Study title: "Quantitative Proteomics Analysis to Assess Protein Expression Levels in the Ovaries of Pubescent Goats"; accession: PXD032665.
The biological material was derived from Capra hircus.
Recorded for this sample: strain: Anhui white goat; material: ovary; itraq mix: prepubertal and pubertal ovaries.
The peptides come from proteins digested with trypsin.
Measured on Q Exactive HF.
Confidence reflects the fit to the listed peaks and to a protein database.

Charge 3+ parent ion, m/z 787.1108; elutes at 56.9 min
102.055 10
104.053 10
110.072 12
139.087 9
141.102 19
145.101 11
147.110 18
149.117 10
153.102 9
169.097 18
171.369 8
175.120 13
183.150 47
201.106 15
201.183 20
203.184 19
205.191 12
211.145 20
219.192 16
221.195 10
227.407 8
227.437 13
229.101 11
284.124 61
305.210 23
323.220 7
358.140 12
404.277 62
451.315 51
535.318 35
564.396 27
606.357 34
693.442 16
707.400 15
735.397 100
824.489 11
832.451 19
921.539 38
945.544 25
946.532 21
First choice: [+304.2054]-VMAEPIPLPADPMELK[+304.2054] (very high)
Chemical formula: C93[13C]14H179N23[15N]2O29S2
Error: -2.0 ppm
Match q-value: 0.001
Order taken from the database: P7-D11
Explained peaks: 735.397 (b4); 404.277 (b1); 284.124 (internal PAD); 451.315 (y1); 183.150 (internal PI-CO); 921.539 (y5); 535.318 (b2); 606.357 (b3); 564.396 (y2); 945.544 (b6); 305.210 (cleaved tag); 211.145 (internal PI); 832.451 (b5); 141.102 (internal PA-CO); 169.097 (internal PA); 693.442 (y3); 201.106 (internal PM-CO); 707.400 (a4); 358.140 (internal PME); 824.489 (y4); 229.101 (internal PM); 104.053 (imm M); 102.055 (imm E)